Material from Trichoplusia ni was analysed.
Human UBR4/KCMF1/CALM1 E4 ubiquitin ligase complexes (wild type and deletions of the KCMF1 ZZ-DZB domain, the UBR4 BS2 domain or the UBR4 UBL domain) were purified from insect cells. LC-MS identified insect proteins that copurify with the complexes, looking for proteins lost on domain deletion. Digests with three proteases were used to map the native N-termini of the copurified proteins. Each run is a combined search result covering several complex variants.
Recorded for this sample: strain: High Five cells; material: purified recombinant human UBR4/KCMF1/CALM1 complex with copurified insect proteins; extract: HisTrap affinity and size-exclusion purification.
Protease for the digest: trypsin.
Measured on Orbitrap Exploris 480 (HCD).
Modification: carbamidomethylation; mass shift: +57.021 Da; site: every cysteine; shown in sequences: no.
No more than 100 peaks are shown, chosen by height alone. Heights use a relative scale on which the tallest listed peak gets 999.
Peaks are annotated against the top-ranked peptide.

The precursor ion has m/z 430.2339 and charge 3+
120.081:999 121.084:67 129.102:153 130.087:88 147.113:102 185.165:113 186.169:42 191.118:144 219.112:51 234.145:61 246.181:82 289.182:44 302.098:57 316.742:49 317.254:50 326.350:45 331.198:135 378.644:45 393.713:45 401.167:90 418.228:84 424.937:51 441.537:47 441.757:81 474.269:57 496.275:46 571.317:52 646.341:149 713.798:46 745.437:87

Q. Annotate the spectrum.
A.
m/z 120.081: imm. F
m/z 121.084: imm. F isotope
m/z 129.102: y1-H2O
m/z 130.087: y1-NH3
m/z 147.113: y1
m/z 191.118: a2
m/z 219.112: b2
m/z 234.145: y2
m/z 331.198: y3
m/z 418.228: y4
m/z 441.757: y8 2+
m/z 571.317: y11 2+
m/z 745.437: y7

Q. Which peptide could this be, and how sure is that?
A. FASTHTLISPSK
Probability correct: 99%